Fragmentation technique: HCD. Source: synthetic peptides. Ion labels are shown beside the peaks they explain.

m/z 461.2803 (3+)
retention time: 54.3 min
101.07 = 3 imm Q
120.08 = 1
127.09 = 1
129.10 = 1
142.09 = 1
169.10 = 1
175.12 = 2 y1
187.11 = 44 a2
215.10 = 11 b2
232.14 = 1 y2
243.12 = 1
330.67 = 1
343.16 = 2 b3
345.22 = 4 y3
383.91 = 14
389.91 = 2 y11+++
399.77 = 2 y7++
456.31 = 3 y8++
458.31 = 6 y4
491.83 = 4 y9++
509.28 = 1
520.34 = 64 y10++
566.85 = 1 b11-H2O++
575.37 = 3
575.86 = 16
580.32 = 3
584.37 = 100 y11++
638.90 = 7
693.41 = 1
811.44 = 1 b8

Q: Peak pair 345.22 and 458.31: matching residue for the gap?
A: The difference is 113.09, which corresponds to leucine or isoleucine (L/I), residue mass 113.08.

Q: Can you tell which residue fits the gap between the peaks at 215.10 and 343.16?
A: The residue matching the gap of 128.06 is glutamine (Q), residue mass 128.06.

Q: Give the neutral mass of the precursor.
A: (m/z − 1.00728) × 3 = 1380.819 Da.

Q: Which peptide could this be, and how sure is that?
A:
1. DVQGALRALLIGR - 99%